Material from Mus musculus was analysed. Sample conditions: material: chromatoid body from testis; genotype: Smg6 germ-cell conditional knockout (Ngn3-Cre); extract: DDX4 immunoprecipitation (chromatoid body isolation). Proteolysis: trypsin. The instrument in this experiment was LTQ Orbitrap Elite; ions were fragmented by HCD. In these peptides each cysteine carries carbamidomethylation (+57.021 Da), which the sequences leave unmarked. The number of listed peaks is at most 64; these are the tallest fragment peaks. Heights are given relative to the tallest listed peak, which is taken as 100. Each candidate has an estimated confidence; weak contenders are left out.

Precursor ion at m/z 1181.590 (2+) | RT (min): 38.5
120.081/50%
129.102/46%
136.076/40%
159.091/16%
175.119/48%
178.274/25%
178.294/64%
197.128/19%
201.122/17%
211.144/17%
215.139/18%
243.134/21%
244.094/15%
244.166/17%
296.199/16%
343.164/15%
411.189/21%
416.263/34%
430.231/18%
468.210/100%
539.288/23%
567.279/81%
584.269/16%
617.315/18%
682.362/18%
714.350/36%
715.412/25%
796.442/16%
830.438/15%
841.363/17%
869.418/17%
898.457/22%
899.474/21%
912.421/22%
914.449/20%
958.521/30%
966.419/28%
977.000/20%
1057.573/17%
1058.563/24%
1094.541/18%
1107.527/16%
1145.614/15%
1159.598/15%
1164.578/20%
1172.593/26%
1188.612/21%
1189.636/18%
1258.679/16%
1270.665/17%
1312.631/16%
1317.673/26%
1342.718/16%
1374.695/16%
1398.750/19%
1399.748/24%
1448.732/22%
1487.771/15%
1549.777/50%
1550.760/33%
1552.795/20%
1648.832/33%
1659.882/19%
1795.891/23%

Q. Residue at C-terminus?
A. Arginine, symbol R.

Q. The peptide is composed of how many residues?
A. The peptide is 21 residues long.

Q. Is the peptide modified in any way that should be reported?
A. Yes. What should be reported: cyclisation to pyroglutamate on the N-terminus.

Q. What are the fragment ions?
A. 175.12 = y1, 416.26 = y3, 715.41 = y6, 830.44 = y7, 958.52 = y8, 1317.67 = y11, 1448.73 = y12, 1549.78 = y13, 1648.83 = y14, 1795.89 = y15, 898.46 = y15²⁺, 411.19 = b4, 468.21 = b5, 567.28 = b6, 714.35 = b7, 914.45 = b9, 1094.54 = b20²⁺, 1172.59 = prec-H2O²⁺, 201.12 = int(VT), 244.09 = int(DQ), 120.08 = imm(F)

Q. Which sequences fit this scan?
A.
* (-17.03)-QVEAGVFVTMEMVKDALDQLR [99%]

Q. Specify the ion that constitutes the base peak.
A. m/z 468.210: b5, the first 5 residues (QVEAG), charge 1+.

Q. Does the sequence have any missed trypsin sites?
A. The enzyme failed to cut after K14, giving a count of 1.